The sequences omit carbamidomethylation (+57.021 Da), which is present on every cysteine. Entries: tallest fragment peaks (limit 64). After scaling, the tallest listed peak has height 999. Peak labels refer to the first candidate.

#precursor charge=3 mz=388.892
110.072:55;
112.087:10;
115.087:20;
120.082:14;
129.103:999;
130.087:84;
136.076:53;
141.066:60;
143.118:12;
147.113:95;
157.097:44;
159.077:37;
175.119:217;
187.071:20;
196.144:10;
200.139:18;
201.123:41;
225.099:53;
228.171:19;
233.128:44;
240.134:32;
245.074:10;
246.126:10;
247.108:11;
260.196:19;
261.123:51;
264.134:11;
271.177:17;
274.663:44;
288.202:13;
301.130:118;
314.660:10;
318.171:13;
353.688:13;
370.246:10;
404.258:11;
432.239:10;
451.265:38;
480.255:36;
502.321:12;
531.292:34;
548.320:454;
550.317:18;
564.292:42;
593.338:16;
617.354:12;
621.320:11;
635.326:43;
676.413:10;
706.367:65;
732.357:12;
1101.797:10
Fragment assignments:
147.113: y1
260.196: y2
502.321: y4
617.354: y5
548.320: b4
274.663: b4^2+
129.103: y1-18
130.087: y1-17
240.134: b2-17
531.292: b4-17
136.076: imm(Y)
Candidate peptides:
- KQYKDEILK 95%
PTMs: none
Molecular formula: C53H89N13O16
Calculated mass: 1163.6550 Da
Cleavages seen: 4 of 8
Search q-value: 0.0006
Protein match: dihydrolipoyllysine-residue succinyltransferase (NCU02438, Q7S3Y3)
Residues whose order the peaks leave open: K1-K4, E6-I7

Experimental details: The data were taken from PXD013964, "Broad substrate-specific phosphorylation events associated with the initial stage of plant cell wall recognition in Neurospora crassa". Species: Neurospora crassa. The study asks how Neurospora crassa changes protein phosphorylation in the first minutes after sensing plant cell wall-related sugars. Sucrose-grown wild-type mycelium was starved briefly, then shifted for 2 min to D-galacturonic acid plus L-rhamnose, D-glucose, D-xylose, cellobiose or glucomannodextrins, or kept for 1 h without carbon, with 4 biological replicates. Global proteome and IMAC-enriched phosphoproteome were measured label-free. Conditions of this sample: strain: FGSC 2489; genotype: wild type; medium: Vogel's salts, pre-grown on 2% sucrose; treatment: D-galacturonic acid + L-rhamnose; dose: 1 mM each; time: 2 minute. The sample was digested using trypsin. Instrument: Q Exactive.